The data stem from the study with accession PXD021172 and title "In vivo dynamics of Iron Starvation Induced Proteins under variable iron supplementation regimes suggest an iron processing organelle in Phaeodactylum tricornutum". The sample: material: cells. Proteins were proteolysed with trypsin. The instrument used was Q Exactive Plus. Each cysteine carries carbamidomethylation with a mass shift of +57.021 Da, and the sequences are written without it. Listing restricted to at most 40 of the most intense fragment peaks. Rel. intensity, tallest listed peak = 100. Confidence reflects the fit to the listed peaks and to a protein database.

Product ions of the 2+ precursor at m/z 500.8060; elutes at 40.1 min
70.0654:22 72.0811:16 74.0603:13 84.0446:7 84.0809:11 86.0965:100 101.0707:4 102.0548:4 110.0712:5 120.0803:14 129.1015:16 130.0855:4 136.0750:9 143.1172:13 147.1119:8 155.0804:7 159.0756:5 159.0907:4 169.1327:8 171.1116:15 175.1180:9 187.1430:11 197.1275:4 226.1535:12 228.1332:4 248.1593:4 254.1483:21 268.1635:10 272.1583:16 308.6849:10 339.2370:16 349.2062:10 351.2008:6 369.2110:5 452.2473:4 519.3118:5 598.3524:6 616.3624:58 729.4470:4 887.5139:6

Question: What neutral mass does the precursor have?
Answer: Mass (neutral) 999.597 Da, computed as (m/z − 1.00728) × 2.

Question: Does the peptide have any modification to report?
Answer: No modification to report.

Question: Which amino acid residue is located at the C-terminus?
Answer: K (lysine).

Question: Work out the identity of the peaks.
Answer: 147.1119 (y1); 248.1593 (y2); 349.2062 (y3); 519.3118 (y5); 616.3624 (y6); 308.6849 (y6 2+); 729.4470 (y7); 887.5139 (y9); 171.1116 (b2); 272.1583 (b3); 129.1015 (y1-H2O); 130.0855 (y1-NH3); 598.3524 (y6-H2O); 254.1483 (b3-H2O); 143.1172 (a2); 155.0804 (internal-PG); 159.0756 (internal-GT); 268.1635 (internal-LPG); 369.2110 (internal-GTLP); 70.0654 (imm(P)); 74.0603 (imm(T)); 84.0809 (imm(K-NH3)); 86.0965 (imm(L/I))

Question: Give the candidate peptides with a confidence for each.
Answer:
1) LGTLPGLTTK - firm, 99%

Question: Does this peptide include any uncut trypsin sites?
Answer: No.

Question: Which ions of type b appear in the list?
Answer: b2 and b3.

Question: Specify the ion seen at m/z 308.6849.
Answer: The annotation at m/z 308.6849 is y6 2+, which stands for the last 6 residues (PGLTTK), charge 2+.